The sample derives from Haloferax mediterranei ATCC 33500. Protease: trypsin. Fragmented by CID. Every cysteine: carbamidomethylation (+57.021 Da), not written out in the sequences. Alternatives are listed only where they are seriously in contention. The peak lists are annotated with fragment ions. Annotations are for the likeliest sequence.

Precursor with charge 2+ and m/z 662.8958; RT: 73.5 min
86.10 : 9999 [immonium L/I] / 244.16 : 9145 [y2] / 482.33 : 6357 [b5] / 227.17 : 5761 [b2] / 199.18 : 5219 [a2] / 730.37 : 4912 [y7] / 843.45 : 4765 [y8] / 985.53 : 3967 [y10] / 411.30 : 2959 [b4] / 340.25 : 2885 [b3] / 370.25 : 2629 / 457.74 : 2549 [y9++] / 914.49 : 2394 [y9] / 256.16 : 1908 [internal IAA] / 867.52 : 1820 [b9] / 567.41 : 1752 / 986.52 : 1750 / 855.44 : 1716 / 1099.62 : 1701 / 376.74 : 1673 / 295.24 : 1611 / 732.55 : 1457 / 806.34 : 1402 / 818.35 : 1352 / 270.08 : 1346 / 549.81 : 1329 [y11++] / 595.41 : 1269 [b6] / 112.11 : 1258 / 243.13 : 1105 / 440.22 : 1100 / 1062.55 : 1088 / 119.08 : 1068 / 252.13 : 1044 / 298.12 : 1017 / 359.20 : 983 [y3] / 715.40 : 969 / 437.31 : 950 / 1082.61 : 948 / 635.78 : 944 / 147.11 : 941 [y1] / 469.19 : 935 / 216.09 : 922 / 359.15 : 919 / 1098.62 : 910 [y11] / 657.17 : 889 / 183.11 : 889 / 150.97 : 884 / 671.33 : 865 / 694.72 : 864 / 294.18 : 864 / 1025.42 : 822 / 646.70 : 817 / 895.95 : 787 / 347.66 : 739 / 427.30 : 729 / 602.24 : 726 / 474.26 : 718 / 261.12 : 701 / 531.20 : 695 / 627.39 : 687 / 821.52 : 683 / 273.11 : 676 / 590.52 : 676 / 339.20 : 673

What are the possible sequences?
{"LLIAALGSQVDPK": "99%"}

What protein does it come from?
Uridylate kinase (pyrH, I3R5Y3), residues 79 to 91.

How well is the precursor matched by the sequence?
Taking 662.8954 as the calculated m/z, the error equals +0.6 ppm.

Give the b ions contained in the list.
b2, b3, b4, b5, b6 and b9.

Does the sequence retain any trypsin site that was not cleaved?
Missed cleavages: none.